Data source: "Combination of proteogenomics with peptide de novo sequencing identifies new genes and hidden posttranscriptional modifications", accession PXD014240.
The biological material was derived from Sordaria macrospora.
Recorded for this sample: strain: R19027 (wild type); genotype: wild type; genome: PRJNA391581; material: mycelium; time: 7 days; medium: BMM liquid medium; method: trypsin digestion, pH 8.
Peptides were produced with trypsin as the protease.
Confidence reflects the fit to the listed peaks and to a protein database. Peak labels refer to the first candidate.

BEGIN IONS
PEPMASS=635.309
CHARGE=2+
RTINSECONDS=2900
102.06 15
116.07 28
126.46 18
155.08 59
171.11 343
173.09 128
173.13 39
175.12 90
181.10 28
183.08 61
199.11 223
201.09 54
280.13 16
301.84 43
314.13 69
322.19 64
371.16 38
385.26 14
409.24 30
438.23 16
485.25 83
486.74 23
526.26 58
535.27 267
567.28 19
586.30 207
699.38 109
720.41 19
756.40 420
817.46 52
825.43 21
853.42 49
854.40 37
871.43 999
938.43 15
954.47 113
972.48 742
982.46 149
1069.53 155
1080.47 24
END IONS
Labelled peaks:
  175.12 y1
  322.19 y2
  485.25 y3
  586.30 y4
  699.38 y5
  756.40 y6
  871.43 y7
  972.48 y8
  486.74 y8++
  1069.53 y9
  535.27 y9++
  201.09 b2
  853.42 y7-H2O
  854.40 y7-NH3
  954.47 y8-H2O
  526.26 y9-H2O++
  183.08 b2-H2O
  280.13 b3-H2O
  102.06 a1
  173.09 a2
  171.11 internal-GL
  181.10 internal-PT-H2O
  199.11 internal-PT
  314.13 internal-PTN[Deamidated]
  371.16 internal-PTN[Deamidated]G
Top hit: EAPTN[Deamidated]GLTYFR
Reliability: 99%
Chemical formula: C57H84N14O19
Calculated mass: 1268.6037 Da
Intensity explained: 89%
Cleavages seen: 9 of 10
Protein match: Presequence protease, mitochondrial (SMACR_03968, A0A8S9A362)
Residues: 581-591
Species: Sordaria macrospora
Order taken from the database: E1-A2